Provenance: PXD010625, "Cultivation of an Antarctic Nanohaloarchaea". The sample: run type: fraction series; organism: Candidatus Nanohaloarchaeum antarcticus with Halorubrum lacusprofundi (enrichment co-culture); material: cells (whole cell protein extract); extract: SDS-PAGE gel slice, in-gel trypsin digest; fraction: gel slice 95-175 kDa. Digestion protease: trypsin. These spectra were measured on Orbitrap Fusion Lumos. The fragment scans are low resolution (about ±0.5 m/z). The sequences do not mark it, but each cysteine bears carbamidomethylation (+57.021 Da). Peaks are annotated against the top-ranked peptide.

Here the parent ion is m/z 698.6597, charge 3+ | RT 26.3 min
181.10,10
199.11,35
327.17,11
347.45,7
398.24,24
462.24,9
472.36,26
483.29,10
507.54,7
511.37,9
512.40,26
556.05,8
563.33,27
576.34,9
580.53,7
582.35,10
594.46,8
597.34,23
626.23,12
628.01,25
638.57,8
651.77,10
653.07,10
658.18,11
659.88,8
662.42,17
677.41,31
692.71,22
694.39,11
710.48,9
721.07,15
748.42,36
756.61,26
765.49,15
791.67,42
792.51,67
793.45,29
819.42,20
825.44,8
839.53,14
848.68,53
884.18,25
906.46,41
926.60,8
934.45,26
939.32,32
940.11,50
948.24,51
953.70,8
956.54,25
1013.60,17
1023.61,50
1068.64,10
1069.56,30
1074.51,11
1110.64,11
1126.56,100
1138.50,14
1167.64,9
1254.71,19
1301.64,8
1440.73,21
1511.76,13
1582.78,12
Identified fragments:
m/z 462.24: y4
m/z 576.34: y5 +N
m/z 677.41: y6 +T
m/z 748.42: y7 +A
m/z 819.42: y8 +A
m/z 934.45: y9 +D
m/z 1138.50: y11 +GM[Oxidation]
m/z 1301.64: y12 +Y
m/z 651.77: y12²⁺
m/z 597.34: b5
m/z 694.39: b6 +P
m/z 956.54: b8 +VY
m/z 1013.60: b9 +G
m/z 507.54: b9²⁺
m/z 638.57: b11²⁺ +M[Oxidation]D
m/z 765.49: a7
m/z 692.71: precursor-H2O³⁺
Likeliest peptide: RPLDDPVYGM[Oxidation]DAATNDATR
Estimated probability: 99%
PTMs: oxidation on M10 | Calculated mass: 2092.9484 Da | Backbone bonds with an ion: 11 of 18 | Neutral mass: 2092.957 Da